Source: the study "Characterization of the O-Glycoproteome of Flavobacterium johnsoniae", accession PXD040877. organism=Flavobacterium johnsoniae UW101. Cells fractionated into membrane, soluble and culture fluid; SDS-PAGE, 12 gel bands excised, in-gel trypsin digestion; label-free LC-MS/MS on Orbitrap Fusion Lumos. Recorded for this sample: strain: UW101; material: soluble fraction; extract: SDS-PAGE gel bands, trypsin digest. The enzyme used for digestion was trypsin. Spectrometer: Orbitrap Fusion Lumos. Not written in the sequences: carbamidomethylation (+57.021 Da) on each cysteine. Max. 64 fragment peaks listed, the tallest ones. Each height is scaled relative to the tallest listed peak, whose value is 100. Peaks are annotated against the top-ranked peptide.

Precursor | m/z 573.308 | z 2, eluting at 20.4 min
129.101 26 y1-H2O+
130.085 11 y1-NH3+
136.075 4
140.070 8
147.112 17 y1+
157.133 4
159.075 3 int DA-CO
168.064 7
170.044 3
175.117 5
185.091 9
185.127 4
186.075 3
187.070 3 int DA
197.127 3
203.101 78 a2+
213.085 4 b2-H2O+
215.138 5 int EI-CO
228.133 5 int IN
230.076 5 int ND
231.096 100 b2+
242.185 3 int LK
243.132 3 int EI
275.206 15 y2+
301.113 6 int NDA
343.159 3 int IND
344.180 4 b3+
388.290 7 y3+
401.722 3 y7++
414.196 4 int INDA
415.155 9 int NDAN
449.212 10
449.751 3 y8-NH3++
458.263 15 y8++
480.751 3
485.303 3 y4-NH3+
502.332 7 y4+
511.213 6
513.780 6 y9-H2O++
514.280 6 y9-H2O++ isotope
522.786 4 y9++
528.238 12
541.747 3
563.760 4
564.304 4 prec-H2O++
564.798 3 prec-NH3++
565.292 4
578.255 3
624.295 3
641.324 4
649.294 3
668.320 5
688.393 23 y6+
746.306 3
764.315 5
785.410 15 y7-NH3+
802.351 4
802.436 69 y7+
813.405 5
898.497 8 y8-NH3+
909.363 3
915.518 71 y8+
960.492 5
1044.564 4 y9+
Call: TEINDANLKK
Posterior probability: 99%
Other candidates: nothing close
Molecular formula: C48H84N14O18; Explained intensity: 81%; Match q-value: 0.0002; Residues whose order the peaks leave open: D5-A6